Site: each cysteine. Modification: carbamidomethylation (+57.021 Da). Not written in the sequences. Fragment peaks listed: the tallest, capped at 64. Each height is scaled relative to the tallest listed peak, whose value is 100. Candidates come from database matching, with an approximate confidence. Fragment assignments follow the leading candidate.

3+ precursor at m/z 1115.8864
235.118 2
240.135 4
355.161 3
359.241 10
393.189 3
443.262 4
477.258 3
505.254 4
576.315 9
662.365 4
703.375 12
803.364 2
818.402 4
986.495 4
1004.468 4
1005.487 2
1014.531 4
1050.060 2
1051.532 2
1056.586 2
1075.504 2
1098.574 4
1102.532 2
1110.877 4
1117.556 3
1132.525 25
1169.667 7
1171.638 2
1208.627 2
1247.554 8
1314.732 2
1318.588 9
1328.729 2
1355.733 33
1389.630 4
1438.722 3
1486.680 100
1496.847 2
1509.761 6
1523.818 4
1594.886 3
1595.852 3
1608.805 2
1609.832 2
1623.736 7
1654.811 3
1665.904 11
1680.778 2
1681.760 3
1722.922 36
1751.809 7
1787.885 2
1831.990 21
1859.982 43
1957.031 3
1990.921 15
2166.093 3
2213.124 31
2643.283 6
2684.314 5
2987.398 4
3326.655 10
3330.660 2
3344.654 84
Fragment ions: 359.241 (y3); 703.375 (y7); 818.402 (y8); 1004.468 (y10); 1075.504 (y11); 1132.525 (y12); 1247.554 (y13); 1318.588 (y14); 1389.630 (y15); 1486.680 (y16); 1623.736 (y17); 1680.778 (y18); 1751.809 (y19); 1990.921 (y22); 2684.314 (y29); 662.365 (b6); 1056.586 (b10); 1169.667 (b11); 1355.733 (b13); 1523.818 (b15); 1665.904 (b17); 1722.922 (b18); 1859.982 (b19); 1957.031 (b20); 1014.531 (b21^2); 1050.060 (b22^2); 2643.283 (b28); 2987.398 (b32); 803.364 (y17-H2O^2); 1098.574 (b23-H2O^2); 1831.990 (a19); 235.118 (int HP); 240.135 (int PAA); 355.161 (int GEPA); 505.254 (int PAAAGH)
Possible identities:
- SFTAVRPSPLLGEPAAAGHPAADGAGEDATGDALR (firm)
Elemental formula: C143H225N43O50; Explained intensity: 67%; Bond coverage: 18 of 34; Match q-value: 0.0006; Protein: Erythronolide synthase, modules 1 and 2 (eryA4, A0ABY3YT70); Organism: Streptomyces rimosus; Neutral mass: 3344.637 Da; Order not shown by the fragments: S1-R6, P7-L10, G12-E13, P14-A15, G26-E27, A29-D32, A33-R35

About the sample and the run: In terms of species, the sample is from Streptomyces rimosus subsp. rimosus. Sample conditions: material: cells. The proteins underwent trypsin digestion. The spectra were recorded on Q Exactive HF. Note that fragments of known charge are reported as if singly charged.